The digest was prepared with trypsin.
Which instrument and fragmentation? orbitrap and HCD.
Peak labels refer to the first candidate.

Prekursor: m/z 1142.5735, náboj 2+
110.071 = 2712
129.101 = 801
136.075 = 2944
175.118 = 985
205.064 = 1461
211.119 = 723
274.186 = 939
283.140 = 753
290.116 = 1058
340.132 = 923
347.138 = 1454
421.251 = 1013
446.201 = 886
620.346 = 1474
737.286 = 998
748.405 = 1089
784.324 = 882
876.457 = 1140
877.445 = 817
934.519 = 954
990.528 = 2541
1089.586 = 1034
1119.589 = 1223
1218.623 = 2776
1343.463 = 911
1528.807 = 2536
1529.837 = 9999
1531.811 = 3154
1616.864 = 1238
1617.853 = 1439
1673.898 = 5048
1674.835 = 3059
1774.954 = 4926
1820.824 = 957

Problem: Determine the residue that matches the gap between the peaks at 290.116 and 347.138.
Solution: Spacing 57.022 -> glycine (G), residue mass 57.021.

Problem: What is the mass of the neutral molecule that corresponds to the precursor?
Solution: The m/z less the proton mass (1.00728), all multiplied by 2, is 2283.132 Da.

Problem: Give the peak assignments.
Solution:
175.118  y1
274.186  y2
421.251  y3
620.346  y5
748.405  y6
877.445  y7
990.528  y8
1089.586  y9
1529.837  y13
1616.864  y14
1673.898  y15
1774.954  y16
290.116  b3
347.138  b4
283.140  b4-CH4SO
446.201  b5-CH4SO
737.286  b8-H2O
205.064  internal M(ox)G
136.075  imm Y

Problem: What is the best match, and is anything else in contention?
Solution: AAM(ox)GYTGSPTIEVLQ(deam)QAQFVR
Estimated confidence: 90%
Runners-up: AAM(ox)GYTGSPTIEVLQQ(deam)AQFVR (5%)

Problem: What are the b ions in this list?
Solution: b3 and b4.

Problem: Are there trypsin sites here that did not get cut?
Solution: None.

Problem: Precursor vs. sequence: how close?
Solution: Theoretical m/z = 1142.5675, thus error = +5.2 ppm.